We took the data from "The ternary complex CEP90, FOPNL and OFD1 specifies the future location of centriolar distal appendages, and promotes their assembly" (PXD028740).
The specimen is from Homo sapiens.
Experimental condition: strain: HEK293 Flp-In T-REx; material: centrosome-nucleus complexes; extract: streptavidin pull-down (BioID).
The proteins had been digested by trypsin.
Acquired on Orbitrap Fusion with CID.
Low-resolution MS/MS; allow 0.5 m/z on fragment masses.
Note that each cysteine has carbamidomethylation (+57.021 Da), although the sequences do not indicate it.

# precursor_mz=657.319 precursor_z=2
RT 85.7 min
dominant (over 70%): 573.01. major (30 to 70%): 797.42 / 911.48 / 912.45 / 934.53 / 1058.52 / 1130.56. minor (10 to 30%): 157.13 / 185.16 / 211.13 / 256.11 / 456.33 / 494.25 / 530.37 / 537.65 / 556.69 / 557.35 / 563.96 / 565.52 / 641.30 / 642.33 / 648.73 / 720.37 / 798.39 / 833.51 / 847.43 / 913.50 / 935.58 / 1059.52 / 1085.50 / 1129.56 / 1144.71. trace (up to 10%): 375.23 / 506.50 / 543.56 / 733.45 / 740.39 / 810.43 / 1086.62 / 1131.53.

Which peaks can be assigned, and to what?
494.25 = y4, 641.30 = y5 +M[Oxidation], 740.39 = y6 +V, 797.42 = y7 +G, 911.48 = y8 +N, 456.33 = y8++, 1058.52 = y9 +F, 1129.56 = y10 +A, 565.52 = y10++, 185.16 = b2 +AL, 256.11 = b3 +A, 557.35 = b6-NH3, 375.23 = a4, 157.13 = a2 or y1-H2O, 798.39 = y7 iso1

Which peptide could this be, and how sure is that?
ALAFNGVM[Oxidation]FGDR [confident, 99%]

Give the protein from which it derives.
Splicing regulatory glutamine/lysine-rich protein 1 (SREK1, Q8WXA9), residues 122 to 133.